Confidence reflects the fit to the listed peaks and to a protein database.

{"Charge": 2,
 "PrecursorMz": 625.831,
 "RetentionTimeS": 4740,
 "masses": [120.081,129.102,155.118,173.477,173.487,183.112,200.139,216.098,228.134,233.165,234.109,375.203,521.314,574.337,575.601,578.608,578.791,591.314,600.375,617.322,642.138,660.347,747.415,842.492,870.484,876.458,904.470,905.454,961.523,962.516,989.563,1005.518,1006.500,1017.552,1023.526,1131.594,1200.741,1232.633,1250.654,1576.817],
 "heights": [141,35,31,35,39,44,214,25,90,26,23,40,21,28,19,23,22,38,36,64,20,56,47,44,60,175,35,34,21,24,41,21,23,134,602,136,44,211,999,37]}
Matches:
* NLFERPLFNT	99%
Calculated monoisotopic mass: 1249.6455 Da
Bond coverage: 7 of 9
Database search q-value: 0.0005
Precursor neutral mass: 1249.647 Da
Stretches of unproven order: N1-L2, P6-L7
Annotated peaks: 1250.654 (precursor); 1023.526 (y8); 200.139 (a2); 876.458 (y7); 120.081 (F immonium); 1131.594 (b9); 1017.552 (b8); 228.134 (b2); 617.322 (precursor-NH3++); 870.484 (b7); 660.347 (b5); 747.415 (y6); 842.492 (a7); 989.563 (a8); 375.203 (b3); 591.314 (y5); 216.098 (y2-H2O); 1006.500 (y8-NH3); 234.109 (y2); 1005.518 (y8-H2O)

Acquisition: The specimen is from Homo sapiens. Conditions of this sample: run type: fraction series; strain: SK-N-MC expressing HLA-A*02:01; material: cells; health: Ewing sarcoma; treatment: untreated; extract: HLA class I peptides (bb7.2 immunoprecipitation); fraction: 9. The peptides were not produced by a protease digestion step. Data were collected on Orbitrap Fusion.